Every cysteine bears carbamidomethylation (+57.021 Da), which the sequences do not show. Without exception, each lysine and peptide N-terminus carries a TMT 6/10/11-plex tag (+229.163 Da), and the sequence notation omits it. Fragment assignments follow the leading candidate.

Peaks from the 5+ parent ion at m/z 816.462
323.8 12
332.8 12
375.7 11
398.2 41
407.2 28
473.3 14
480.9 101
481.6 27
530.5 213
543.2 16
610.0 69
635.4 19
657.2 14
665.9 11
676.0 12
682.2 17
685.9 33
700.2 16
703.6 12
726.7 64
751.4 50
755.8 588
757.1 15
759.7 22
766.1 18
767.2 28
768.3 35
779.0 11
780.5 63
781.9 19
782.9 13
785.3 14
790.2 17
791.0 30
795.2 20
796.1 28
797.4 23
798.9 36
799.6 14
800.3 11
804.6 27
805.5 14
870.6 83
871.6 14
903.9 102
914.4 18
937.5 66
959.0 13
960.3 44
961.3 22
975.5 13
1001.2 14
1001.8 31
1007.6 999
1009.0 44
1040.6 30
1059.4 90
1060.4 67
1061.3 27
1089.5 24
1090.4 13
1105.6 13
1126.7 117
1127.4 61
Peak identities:
b2	398.2
b7 2+	480.9
b8 2+	530.5
b6-H2O	795.2
y21 3+	870.6
y22 3+	903.9
b7	960.3
b7 13C	961.3
y25 3+	1007.6
b8	1059.4
b8 13C	1060.4
y20 2+ or b29 3+	1126.7
Peptide call: APNTSLFVPLTVKPQGPSADGDVGAELTRPLDK (90%)
PTMs: only the fixed ones | Monoisotopic mass: 4077.2719 Da | Intensity explained: 51% | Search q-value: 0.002 | Precursor neutral mass: 4077.274 Da | Residues whose order the peaks leave open: A1-P2, N3-F7, P9-T11, K13-K33

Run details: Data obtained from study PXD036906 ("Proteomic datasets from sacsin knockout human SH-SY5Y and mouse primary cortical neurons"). The sample derives from Mus musculus. enzyme=trypsin. Ion dissociation was performed by CID. Low-resolution MS/MS; allow 0.5 m/z on fragment masses.